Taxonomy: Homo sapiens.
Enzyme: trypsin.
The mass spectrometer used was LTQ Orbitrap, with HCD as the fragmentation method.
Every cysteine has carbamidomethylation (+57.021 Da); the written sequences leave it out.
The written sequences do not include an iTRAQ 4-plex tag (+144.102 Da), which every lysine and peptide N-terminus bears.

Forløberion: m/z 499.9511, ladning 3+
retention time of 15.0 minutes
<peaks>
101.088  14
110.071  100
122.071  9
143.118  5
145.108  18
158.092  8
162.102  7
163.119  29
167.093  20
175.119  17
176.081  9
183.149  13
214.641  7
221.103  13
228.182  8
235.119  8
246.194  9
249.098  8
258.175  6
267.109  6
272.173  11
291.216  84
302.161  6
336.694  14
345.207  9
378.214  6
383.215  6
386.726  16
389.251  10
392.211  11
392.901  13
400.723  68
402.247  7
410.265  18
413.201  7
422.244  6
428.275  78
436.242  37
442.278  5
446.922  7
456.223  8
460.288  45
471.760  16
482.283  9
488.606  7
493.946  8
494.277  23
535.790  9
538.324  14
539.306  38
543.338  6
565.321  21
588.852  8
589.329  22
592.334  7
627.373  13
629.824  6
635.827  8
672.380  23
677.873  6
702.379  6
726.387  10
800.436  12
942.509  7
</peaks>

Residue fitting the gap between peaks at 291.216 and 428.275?
gap=137.059; residue=histidine (H); residue mass=137.059

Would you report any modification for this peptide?
No, none to report.

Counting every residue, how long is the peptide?
It contains 10 residues.

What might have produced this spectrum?
RLEEQAAQHK
P(correct): 0.99

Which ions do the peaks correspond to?
- 291.22: y1
- 428.28: y2
- 214.64: y2^2
- 627.37: y4
- 543.34: b3
- 272.17: b3^2
- 672.38: b4
- 336.69: b4^2
- 800.44: b5
- 400.72: b5^2
- 436.24: b6^2
- 942.51: b7
- 471.76: b7^2
- 535.79: b8^2
- 410.27: y2-H2O
- 538.32: y3-H2O
- 539.31: y3-NH3
- 392.21: b5-NH3^2
- 493.95: precursor-H2O^3
- 494.28: precursor-NH3^3
- 110.07: immonium H
- 145.11: whole tag

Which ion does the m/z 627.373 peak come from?
Peak m/z 627.373 -> y4: the last 4 residues (AQHK), charge 1+.

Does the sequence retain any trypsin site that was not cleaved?
1 found, after R1.